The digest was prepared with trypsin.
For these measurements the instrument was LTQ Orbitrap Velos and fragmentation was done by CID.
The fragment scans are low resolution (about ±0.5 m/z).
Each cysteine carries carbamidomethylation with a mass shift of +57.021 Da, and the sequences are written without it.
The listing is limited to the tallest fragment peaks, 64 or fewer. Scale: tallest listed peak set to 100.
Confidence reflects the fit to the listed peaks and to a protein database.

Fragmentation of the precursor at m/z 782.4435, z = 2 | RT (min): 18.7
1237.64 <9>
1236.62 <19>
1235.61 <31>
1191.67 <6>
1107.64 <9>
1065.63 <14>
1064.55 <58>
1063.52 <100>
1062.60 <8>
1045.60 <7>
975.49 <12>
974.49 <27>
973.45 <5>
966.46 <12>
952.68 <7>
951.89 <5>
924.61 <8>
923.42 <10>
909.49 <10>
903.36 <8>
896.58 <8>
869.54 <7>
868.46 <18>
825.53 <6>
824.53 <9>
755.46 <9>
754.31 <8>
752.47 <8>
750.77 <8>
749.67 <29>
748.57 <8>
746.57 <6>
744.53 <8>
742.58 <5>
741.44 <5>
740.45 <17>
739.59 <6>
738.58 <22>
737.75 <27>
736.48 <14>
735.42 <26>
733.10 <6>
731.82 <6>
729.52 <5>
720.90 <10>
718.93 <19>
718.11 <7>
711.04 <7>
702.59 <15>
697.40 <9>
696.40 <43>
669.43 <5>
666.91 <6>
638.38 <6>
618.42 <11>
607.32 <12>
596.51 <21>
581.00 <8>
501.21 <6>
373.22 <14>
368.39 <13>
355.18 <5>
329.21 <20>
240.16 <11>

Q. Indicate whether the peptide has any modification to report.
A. No, none to report.

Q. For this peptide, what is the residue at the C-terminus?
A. A = alanine.

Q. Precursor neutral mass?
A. The calculation (m/z − 1.00728) × 2 returns 1562.872 Da.

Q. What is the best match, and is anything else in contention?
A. TAAEKPAAKPAAKPAAA
Estimated confidence: 99%

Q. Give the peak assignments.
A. 329.21 -> y4, 355.18 -> b4-H2O, 373.22 -> b4, 501.21 -> b5, 596.51 -> y13++, 618.42 -> b13++, 669.43 -> b7, 696.40 -> y8, 697.40 -> y8 13C, 702.59 -> b15++, 731.82 -> y16++, 740.45 -> b8, 741.44 -> b8 13C, 824.53 -> y9, 825.53 -> y9 13C, 868.46 -> b9, 869.54 -> b9 13C, 966.46 -> y11, 1045.60 -> y12-H2O, 1063.52 -> y12, 1064.55 -> y12 13C, 1107.64 -> b12, 1191.67 -> y13, 1235.61 -> b13, 1236.62 -> b13 13C